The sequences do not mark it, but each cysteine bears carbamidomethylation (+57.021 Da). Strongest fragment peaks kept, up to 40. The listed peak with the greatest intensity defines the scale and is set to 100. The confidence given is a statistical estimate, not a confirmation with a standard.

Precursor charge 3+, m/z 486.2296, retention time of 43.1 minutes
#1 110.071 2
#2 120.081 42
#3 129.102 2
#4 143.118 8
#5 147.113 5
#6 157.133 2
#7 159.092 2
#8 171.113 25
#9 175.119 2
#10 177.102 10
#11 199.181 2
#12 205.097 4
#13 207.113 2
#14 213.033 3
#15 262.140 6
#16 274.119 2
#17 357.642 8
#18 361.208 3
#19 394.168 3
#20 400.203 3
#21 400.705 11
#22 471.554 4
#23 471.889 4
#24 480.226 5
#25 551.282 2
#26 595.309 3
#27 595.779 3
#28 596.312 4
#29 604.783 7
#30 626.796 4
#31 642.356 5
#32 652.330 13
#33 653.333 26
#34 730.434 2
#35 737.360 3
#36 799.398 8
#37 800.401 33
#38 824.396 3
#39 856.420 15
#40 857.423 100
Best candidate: GFSVVADTPELQR with a calcium ion in place of two protons (+37.947 Da) (unlocalised)
Estimated confidence: 0.25
Not ruled out: something else 0.75
Precursor neutral mass: 1455.667 Da
Fragment annotation: {"120.08": "F immonium", "175.12": "y1", "177.10": "a2", "205.10": "b2", "274.12": "b3-H2O", "480.23": "precursor-H2O+++", "626.80": "y11++", "642.36": "y5"}

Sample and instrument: The sample originates from Homo sapiens. Sample conditions: material: PBMC-derived macrophages; treatment: IFN-gamma; dose: 10 ng/mL; time: 48 h; medium: RPMI-1640 with 5% human serum and M-CSF. Proteins were subjected to digestion with trypsin. Mass spectrometer Orbitrap Exploris 480, fragmentation HCD.